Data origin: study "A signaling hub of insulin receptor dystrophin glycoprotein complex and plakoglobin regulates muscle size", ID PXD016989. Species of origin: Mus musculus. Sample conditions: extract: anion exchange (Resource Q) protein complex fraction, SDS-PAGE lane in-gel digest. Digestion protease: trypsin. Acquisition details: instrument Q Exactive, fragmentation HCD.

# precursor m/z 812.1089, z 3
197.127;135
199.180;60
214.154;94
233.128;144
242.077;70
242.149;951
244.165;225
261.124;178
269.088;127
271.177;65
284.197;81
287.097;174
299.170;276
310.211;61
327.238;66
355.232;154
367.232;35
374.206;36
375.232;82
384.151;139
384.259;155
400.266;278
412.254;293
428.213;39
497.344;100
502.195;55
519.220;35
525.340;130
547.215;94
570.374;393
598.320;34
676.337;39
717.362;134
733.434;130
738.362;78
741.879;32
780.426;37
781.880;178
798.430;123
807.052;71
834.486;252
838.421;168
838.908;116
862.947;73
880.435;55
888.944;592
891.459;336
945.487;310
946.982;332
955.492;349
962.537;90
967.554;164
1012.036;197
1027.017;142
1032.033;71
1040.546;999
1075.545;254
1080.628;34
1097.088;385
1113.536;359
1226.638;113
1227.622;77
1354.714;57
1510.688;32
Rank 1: GAILGIQGEIQKIC(triox)QTYGLRPK
How sure: probable, 90%
Runners-up: none
Modified residues: trioxidation on C14
Elemental formula: C106H180N30O33S
Monoisotopic mass: 2433.3050 Da
Precursor error: -0.0 ppm
Explained intensity: 63%
Bonds covered: 15 of 21
Source protein: Alpha-actinin-3 (Actn3, O88990)
Protein positions: 579-600
Protein's organism: Mus musculus
Neutral mass: 2433.305 Da
Residues the ladder does not order: G1-I3, I10-Q11, K12-I13, G18-L19, P21-K22
Explained peaks:
1040.546  y18^2
242.149  b3
570.374  y5
1097.088  y19^2
1113.536  y9
955.492  y16^2
891.459  y15^2
946.982  y16-17^2
412.254  b5
400.266  y3
299.170  internal-GIQ
834.486  y7
244.165  y2
1012.036  y17^2
384.259  a5
355.232  b4
525.340  b6
733.434  y6
798.430  y13^2
497.344  a6
214.154  a3
962.537  y8
284.197  internal-ILG
862.947  y14^2
1032.033  y18-17^2
327.238  a4
1354.714  y11
428.213  internal-IQGE